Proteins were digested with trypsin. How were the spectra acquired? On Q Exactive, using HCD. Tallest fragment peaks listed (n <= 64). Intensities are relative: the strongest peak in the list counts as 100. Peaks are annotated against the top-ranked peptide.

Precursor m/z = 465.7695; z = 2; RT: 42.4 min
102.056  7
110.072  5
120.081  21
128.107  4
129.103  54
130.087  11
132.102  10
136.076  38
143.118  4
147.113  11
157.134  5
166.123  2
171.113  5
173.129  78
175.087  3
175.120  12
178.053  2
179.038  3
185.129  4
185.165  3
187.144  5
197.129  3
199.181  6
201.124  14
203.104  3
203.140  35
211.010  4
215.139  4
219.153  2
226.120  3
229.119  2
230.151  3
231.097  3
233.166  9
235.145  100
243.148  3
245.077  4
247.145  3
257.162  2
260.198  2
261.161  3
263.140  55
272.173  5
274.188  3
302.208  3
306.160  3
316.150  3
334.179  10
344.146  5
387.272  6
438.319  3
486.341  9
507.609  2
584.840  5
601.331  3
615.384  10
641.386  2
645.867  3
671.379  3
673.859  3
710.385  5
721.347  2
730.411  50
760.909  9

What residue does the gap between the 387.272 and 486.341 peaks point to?
Taking the difference yields 99.069, in agreement with valine (V), residue mass 99.068.

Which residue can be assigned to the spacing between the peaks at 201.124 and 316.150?
It works out to 115.026, which fits aspartate (D) (residue mass 115.027).

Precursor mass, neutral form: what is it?
Subtract 1.00728 from the m/z and multiply the result by 2: 929.524 Da.

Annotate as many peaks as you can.
  175.120 y1 +R
  274.188 y2 +V
  387.272 y3 +I
  486.341 y4 +V
  615.384 y5 +E
  730.411 y6 +D
  201.124 b2 +SI
  316.150 b3 +D
  257.162 y2-17
  173.129 a2
  344.146 internal DEV
  102.056 immonium E

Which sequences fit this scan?
SIDEVIVR, 0.99

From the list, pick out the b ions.
b2 and b3.

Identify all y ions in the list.
y1, y2, y3, y4, y5 and y6.

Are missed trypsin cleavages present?
Zero.